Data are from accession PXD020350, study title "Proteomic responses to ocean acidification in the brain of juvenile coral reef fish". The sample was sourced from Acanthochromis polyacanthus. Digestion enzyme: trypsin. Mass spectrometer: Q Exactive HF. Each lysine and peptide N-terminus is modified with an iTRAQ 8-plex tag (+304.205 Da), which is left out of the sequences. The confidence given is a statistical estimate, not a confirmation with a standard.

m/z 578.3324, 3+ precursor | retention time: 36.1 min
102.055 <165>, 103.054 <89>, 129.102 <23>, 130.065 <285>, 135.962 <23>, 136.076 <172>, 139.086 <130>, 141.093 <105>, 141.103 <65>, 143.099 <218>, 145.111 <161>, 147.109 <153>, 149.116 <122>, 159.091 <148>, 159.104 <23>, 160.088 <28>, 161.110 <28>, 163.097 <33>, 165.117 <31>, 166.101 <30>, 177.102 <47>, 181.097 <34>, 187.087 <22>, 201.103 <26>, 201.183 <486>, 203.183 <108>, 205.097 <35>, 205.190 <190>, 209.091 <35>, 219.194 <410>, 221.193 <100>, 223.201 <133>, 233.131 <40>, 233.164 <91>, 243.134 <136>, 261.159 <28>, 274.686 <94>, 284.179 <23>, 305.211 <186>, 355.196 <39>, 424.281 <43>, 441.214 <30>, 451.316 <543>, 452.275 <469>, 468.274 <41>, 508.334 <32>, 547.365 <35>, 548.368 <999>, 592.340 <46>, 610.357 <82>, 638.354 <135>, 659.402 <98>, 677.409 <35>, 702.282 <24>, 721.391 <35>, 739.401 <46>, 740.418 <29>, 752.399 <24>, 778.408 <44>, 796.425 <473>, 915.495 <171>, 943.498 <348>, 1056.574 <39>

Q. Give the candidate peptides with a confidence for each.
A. FWTGFLEPK
Match confidence: firm
Alternative assignments: none

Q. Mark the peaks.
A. 102.055 = imm(E), 159.091 = imm(W), 177.102 = internal GF-CO, 205.097 = internal GF, 233.164 = internal FL-CO, 243.134 = internal LE, 261.159 = internal FL, 274.686 = y2++, 305.211 = tag ion, 424.281 = a1, 451.316 = y1, 452.275 = b1, 548.368 = y2, 610.357 = a2, 638.354 = b2, 659.402 = y3-H2O, 677.409 = y3, 721.391 = b3-H2O, 739.401 = b3, 778.408 = b4-H2O, 796.425 = b4, 915.495 = a5, 943.498 = b5, 1056.574 = b6

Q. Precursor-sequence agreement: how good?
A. By calculation the m/z is 578.3343, which means an error of -3.2 ppm.

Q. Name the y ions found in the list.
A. y1, y2 and y3.

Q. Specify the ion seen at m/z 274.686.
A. The peak at m/z 274.686 is y2++: the last 2 residues (PK), charge 2+.